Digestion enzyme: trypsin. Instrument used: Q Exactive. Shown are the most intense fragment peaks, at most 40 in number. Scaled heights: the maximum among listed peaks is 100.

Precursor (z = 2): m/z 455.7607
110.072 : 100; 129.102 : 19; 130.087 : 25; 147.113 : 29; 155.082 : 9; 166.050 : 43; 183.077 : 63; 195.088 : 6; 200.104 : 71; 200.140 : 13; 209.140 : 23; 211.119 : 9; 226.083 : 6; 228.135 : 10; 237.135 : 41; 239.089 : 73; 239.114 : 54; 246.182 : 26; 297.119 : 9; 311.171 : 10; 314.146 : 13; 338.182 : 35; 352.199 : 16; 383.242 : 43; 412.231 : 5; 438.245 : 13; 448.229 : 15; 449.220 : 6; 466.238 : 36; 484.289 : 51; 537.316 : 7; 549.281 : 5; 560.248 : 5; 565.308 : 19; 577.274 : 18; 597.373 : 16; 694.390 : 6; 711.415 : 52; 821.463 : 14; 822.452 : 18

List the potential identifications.
* AQNITHVK - 99%

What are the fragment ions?
y1 at 147.113, y2 at 246.182, y3 at 383.242, y4 at 484.289, y5 at 597.373, y6 at 711.415, b2 at 200.104, b3 at 314.146, y1-H2O at 129.102, y1-NH3 at 130.087, y6-NH3 at 694.390, y7-H2O at 821.463, y7-NH3 at 822.452, b2-NH3 at 183.077, b3-NH3 at 297.119, internal NI-CO at 200.140, internal HV-CO at 209.140, internal TH-CO at 211.119, internal NI at 228.135, internal HV at 237.135, internal TH at 239.114, internal THV at 338.182, internal ITH at 352.199, internal NITH at 466.238, Imm-H at 110.072